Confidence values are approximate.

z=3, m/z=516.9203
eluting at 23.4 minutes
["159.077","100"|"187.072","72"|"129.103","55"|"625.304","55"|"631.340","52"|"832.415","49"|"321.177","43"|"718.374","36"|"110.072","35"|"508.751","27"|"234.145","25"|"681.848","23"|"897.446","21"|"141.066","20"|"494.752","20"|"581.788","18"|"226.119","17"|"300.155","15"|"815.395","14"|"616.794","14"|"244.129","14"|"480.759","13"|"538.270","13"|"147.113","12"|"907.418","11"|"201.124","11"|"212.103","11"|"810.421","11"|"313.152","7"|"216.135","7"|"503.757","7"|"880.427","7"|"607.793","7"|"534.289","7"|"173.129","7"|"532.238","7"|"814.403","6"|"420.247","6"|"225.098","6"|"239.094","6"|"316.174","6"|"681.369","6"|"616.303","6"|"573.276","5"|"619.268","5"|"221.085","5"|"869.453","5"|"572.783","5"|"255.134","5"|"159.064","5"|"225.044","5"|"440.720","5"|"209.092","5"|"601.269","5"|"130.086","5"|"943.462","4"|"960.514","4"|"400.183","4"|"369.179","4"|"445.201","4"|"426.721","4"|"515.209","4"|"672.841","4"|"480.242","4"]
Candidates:
  DALSSDKNSPNVSSK (confident)
Modifications: none | Formula: C62H105N19O27 | Theoretical neutral mass: 1547.7427 Da | Error: -2.4 ppm | Source protein: MTOR-associated protein MEAK7 (MEAK7, Q6P9B6) | Protein's organism: Homo sapiens | Precursor neutral mass: 1547.739 Da | Order not fixed by the main ion series: D1-A2
Fragment matches:
147.11	y1
234.15	y2
321.18	y3
420.25	y4
534.29	y5
631.34	y6
316.17	y6(2+)
718.37	y7
832.42	y8
960.51	y9
480.76	y9(2+)
538.27	y10(2+)
581.79	y11(2+)
625.30	y12(2+)
681.85	y13(2+)
187.07	b2
300.16	b3
129.10	y1-18
130.09	y1-17
216.14	y2-18
814.40	y8-18
815.40	y8-17
572.78	y11-18(2+)
573.28	y11-17(2+)
616.30	y12-18(2+)
616.79	y12-17(2+)
672.84	y13-18(2+)
369.18	b4-18
159.08	a2
173.13	int LS-28
201.12	int LS
212.10	int PN
244.13	int DK
445.20	int SDKN

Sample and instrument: The sample originates from Homo sapiens. Fragmentation by HCD.